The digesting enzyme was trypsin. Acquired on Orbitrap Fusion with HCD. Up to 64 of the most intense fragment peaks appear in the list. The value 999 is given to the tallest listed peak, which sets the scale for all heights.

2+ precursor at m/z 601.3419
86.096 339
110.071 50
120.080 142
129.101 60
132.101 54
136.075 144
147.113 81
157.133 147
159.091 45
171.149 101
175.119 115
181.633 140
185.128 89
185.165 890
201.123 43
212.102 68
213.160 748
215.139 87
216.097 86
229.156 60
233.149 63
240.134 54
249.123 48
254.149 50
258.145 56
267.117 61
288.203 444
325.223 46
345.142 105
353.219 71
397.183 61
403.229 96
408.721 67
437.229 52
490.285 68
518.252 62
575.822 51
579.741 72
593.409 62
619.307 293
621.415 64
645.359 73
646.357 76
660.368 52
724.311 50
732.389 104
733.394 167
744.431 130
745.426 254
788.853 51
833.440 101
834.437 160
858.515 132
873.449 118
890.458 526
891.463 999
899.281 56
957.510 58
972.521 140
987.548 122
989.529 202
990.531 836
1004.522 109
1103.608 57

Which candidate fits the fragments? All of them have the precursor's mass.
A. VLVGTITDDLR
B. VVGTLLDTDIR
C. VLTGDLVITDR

Chosen: A (VLVGTITDDLR). For the b and y ions, the match counts are 10 for A, 5 for B and 3 for C.

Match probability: 99%
Peak assignments:
- a2, 185.165
- b2, 213.160
- y8, 890.458
- y2, 288.203
- imm L/I, 86.096
- y5, 619.307
- y9, 989.529
- y1, 175.119
- y6, 732.389
- y7, 833.440
- y3, 403.229
- y4, 518.252
- internal VGT, 258.145
- internal VGT-H2O, 240.134